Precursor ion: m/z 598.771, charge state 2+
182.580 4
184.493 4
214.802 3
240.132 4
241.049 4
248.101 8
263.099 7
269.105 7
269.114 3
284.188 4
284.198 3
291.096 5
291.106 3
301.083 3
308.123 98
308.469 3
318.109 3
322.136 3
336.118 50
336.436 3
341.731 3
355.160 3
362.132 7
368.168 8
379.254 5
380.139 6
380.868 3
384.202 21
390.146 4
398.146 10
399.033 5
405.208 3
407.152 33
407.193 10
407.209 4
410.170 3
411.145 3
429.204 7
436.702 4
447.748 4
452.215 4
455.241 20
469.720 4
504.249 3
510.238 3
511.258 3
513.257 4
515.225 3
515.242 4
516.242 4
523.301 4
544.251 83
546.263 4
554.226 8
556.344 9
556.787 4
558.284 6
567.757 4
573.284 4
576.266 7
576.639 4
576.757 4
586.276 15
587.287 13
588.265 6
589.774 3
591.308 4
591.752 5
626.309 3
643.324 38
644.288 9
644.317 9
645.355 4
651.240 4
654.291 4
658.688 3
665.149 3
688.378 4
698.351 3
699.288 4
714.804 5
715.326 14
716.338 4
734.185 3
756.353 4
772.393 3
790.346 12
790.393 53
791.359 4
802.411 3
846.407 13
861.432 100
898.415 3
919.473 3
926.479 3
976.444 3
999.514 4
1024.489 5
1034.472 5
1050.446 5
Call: (cam)-DYAFVHMEK
P(correct): 0.50
Other candidates: D(cam)YAFVHMEK [0.35]; another sequence or form [0.15]
The site of the modification is ambiguous.
From protein: RNA-binding protein 14 (RBM14, Q96PK6) | Protein positions: 113-121 | Taxon: Homo sapiens
What each peak is (first sequence):
407.19 → y3 +MEK
544.25 → y4 +H
643.32 → y5 +V
790.39 → y6 +F
861.43 → y7 +A
1024.49 → y8 +Y
336.12 → b2 +(cam)-DY
407.15 → b3 +A
554.23 → b4 +F
790.35 → b6 +VH
1050.45 → b8 +ME
626.31 → y5-NH3
772.39 → y6-H2O
318.11 → b2-H2O
308.12 → a2
589.77 → prec-H2O^2
269.11 → internal-HM
380.14 → internal-HME-H2O
384.20 → internal-FVH
398.15 → internal-HME
455.24 → internal-AFVH
515.24 → internal-FVHM

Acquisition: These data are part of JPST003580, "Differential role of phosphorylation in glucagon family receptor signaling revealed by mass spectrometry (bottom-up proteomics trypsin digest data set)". The sample was sourced from Homo sapiens. Sample details: strain: FreeStyle 293-F; material: cells; treatment: biotinylated GCGR agonist; dose: 1 µM; time: 10 min. Peptides were produced with trypsin as the protease.